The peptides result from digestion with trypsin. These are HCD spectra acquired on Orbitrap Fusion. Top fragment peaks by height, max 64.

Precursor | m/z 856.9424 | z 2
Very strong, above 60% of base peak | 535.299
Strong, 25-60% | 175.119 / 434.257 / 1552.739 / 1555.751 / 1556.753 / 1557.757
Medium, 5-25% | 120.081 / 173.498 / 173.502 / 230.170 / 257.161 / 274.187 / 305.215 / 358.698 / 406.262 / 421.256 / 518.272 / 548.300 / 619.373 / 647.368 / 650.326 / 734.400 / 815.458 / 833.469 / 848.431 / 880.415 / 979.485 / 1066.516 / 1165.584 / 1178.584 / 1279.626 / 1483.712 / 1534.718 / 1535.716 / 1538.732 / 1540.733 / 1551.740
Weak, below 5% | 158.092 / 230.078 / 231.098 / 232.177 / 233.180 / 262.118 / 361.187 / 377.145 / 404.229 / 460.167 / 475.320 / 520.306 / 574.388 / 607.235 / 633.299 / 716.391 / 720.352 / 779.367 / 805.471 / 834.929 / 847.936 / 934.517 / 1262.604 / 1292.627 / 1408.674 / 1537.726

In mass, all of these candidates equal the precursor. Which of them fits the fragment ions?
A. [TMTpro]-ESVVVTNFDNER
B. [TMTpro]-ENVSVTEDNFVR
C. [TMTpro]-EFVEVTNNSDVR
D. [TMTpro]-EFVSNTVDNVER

B, namely [TMTpro]-ENVSVTEDNFVR. The counts of b and y ions that match are 3 for A, 19 for B, 4 for C and 3 for D.

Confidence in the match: 0.99
Peak annotations: 535.299 y4 | 175.119 y1 | 434.257 b1 | 650.326 y5 | 548.300 b2 | 647.368 b3 | 1066.516 y9 | 1279.626 y11 | 734.400 b4 | 833.469 b5 | 518.272 y4-NH3 | 619.373 a3 | 1178.584 b8 | 406.262 a1 | 305.215 tag ion | 880.415 y7 | 848.431 prec-NH3^2 | 421.256 y3 | 1165.584 y10 | 815.458 b5-H2O | 257.161 y2-NH3 | 274.187 y2 | 979.485 y8 | 120.081 imm. F | 847.936 prec-H2O^2 | 934.517 b6 | 716.391 b4-H2O | 633.299 y5-NH3 | 779.367 y6 | 1292.627 b9 | 158.092 y1-NH3 | 404.229 y3-NH3 | 361.187 internal-NFV | 262.118 internal-NF | 231.098 internal-TE | 520.306 a2 | 460.167 internal-TEDN | 230.078 internal-DN | 1262.604 y11-NH3 | 805.471 a5 | 377.145 internal-DNF